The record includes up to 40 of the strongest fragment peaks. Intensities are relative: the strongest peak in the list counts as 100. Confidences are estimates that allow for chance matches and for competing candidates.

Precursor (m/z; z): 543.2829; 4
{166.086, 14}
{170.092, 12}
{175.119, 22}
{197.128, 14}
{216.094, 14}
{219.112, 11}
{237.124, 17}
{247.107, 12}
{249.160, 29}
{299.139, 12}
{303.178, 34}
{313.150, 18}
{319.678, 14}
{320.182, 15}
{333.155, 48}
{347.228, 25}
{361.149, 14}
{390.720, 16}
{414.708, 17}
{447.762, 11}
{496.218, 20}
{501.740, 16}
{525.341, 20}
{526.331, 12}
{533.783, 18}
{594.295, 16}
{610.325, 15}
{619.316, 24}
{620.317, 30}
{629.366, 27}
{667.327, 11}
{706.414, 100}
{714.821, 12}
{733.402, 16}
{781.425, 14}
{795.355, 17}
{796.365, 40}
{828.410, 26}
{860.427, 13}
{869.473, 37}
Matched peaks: 175.12 -> y1 | 303.18 -> y2 | 860.43 -> y7 | 667.33 -> y17^3+
Top hit: (+57.02)-LYPNMTAVLLHNSQLDQR
Match confidence: 20%
Close rivals: LYPNM(+57.02)TAVLLHNSQLDQR 10%
The fragments leave the site open.
Neutral mass: 2169.102 Da

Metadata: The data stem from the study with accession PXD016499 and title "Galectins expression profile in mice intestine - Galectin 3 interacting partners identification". Species: Mus musculus. Sample details: strain: C57BL/6; material: jejunum enterocytes. Cleavage enzyme: trypsin. Note that fragmentation was by HCD.